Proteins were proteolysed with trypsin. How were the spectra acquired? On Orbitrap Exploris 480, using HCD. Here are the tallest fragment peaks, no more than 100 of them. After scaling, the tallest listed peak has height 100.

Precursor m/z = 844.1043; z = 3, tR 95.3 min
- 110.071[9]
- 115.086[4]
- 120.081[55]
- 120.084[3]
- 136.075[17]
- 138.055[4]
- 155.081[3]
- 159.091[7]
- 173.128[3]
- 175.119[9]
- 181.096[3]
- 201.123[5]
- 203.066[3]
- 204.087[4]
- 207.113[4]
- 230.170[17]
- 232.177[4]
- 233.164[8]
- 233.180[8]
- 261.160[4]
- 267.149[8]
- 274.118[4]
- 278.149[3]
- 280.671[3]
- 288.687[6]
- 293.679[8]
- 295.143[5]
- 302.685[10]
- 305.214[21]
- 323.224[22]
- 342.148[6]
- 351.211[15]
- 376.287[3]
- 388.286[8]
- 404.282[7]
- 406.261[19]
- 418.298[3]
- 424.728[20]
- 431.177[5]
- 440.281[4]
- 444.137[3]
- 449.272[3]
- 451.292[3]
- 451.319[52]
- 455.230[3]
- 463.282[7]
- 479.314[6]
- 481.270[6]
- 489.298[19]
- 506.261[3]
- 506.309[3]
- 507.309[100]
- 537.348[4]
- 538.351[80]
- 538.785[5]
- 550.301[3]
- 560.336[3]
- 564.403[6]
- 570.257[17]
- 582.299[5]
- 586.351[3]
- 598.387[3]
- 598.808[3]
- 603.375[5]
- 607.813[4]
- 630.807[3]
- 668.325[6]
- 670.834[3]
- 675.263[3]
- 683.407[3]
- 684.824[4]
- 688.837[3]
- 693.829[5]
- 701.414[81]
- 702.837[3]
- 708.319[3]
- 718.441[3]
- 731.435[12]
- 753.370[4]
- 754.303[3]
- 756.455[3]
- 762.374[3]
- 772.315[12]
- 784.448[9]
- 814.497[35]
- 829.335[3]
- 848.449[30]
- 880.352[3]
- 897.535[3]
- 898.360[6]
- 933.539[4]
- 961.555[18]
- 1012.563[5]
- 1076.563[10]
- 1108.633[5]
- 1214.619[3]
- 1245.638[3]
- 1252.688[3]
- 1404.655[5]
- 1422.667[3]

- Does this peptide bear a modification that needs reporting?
  Yes. What should be reported: a TMTpro tag on the N-terminus, oxidation on M5 and a TMTpro tag on K17.

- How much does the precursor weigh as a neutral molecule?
  Using (m/z − 1.00728) × 3, the mass is 2529.291 Da.

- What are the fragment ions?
  507.309 is b_2, 701.414 is b_4, 538.351 is y_2, 120.081 is Imm-F, 451.319 is y_1, 814.497 is y_4, 848.449 is b_5, 305.214 is cleaved tag, 489.298 is b_2-H2O, 406.261 is b_1, 570.257 is internal PPM[+15.9949]LD, 136.075 is Imm-Y, 351.211 is y_3^2, 1076.563 is b_7, 784.448 is b_5-CH4SO, 233.164 is internal FL-CO, 267.149 is internal FF-CO, 342.148 is internal PPM[+15.9949], 479.314 is a_2, 295.143 is internal FF, 1108.633 is y_6, 431.177 is internal LDSD, 1404.655 is b_11-H2O, 1012.563 is b_7-CH4SO, 261.160 is internal FL, 897.535 is b_6-CH4SO, 1214.619 is b_9-CH4SO, 675.263 is internal PM[+15.9949]LDSD, 1422.667 is b_11, 586.351 is b_3-H2O, 455.230 is internal PPM[+15.9949]L, 203.066 is internal DS, 683.407 is b_4-H2O, 1252.688 is y_8

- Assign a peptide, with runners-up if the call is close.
  [+304.2071]-TTPPM[+15.9949]LDSDGSFFLYSK[+304.2071]
Match confidence: almost certain

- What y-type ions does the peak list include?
  y1, y2, y3, y4, y6 and y8.

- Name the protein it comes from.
  Immunoglobulin heavy constant gamma 2 (IGHG2, P01859), residues 272 to 288; number of other genes with the same peptide: 1.